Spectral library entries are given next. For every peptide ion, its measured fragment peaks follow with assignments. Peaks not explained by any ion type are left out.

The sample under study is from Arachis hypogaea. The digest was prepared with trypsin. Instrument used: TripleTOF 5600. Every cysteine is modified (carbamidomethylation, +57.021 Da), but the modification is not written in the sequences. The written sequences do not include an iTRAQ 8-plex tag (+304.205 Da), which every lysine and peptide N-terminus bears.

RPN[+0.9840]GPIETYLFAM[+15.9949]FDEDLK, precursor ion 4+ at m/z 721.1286
[136.08, 90] imm Y
[451.31, 76] y1
[461.31, 24] b1
[535.30, 28] b7 2+
[673.39, 68] b3
[713.37, 16] b4-NH3
[940.55, 22] b6
[1152.63, 68] b8-H2O
[1153.60, 15] b8-NH3
[1170.64, 68] b8
[1315.68, 20] b9-H2O
[1333.69, 99] b9
[1446.79, 100] b10
[1593.86, 23] b11
[1664.91, 27] b12
Estimated confidence: 95%